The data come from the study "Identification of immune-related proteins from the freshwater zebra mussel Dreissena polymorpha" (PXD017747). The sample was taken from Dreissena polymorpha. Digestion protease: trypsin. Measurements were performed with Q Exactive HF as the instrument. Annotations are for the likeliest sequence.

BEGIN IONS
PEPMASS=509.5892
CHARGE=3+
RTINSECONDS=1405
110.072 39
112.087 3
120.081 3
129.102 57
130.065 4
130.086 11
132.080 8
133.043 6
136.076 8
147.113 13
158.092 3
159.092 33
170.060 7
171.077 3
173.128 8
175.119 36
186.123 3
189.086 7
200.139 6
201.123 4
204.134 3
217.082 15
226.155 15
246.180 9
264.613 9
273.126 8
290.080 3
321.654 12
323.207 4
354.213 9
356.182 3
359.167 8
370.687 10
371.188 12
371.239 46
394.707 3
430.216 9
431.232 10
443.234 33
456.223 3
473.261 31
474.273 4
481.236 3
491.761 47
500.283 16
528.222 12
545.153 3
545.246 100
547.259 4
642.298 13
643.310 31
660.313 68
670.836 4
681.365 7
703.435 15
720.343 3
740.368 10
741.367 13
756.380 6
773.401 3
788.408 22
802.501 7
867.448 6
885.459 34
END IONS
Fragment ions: 112.087 = Imm-R-NH3, 133.043 = Imm-C(cam), 158.092 = y1-NH3, 159.092 = Imm-W, 175.119 = y1, 186.123 = y3++, 226.155 = internal PK, 264.613 = b4-NH3++, 273.126 = b4++, 290.080 = internal C[Carbamidomethyl]E, 321.654 = b5++, 323.207 = internal PPK, 354.213 = y3-NH3, 359.167 = internal SRD, 371.239 = y3, 394.707 = y6++, 430.216 = b3, 443.234 = y7++, 456.223 = internal SRDP, 491.761 = y8++, 500.283 = y4, 528.222 = b4-NH3, 545.246 = b4, 642.298 = b5, 660.313 = y5, 670.836 = y11++, 788.408 = y6, 867.448 = b7, 885.459 = y7
Matches:
- WSRDPPKC[Carbamidomethyl]EPVR (99%)
Chemical formula: C66H103N21O19S; Intensity explained: 60%; Cleavages seen: 9 of 11; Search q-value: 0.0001; Residues the ladder does not order: S2-R3, P10-V11